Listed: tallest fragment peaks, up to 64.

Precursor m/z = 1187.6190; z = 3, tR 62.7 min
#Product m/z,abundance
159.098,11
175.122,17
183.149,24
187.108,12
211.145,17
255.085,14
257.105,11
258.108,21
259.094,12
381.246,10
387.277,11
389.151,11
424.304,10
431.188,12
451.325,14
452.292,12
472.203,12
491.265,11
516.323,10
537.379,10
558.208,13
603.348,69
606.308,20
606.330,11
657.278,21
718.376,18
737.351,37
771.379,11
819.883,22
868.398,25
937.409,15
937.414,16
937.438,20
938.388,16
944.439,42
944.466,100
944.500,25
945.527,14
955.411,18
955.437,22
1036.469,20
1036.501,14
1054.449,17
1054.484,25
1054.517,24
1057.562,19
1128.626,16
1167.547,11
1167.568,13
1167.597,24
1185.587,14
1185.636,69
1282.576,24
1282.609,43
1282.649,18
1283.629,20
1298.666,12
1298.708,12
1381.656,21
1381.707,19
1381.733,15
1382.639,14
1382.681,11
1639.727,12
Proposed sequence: (+304.21)-GEDMMSVLDVQEMLGLPLLGAIPEDSEVIR (confidence 99%)
Modifications: an iTRAQ 8-plex tag on the N-terminus
Theoretical neutral mass: 3559.8130 Da
Measured neutral mass: 3559.835 Da
Order not fixed by the main ion series: G1-D3, Q11-L18, G20-A21, P23-E24, V28-I29
Fragment matches: y1 175.122 | internal LP-CO 183.149 | internal SV 187.108 | internal LP 211.145 | y3 387.277 | internal QEM 389.151 | internal PLLGA 452.292 | y4 516.323 | internal PEDSE 558.208 | y5 603.348 | b3 606.308 | internal PEDSEV 657.278 | y6 718.376 | b4 737.351 | b5 868.398 | b6-H2O 937.409 | y8 944.466 | b6 955.411 | b7-H2O 1036.469 | b7 1054.484 | y9 1057.562 | b8 1167.568 | y11-H2O 1167.597 | y11 1185.636 | b9 1282.609 | y12 1298.708 | b10 1381.656

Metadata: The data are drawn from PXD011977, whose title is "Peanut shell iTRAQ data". Origin (species): Arachis hypogaea. The sample: run type: fraction series; material: shell; extract: high-pH reversed-phase peptide fraction; itraq channels: mixed treatment conditions. The digest was prepared with trypsin. Instrument | TripleTOF 5600.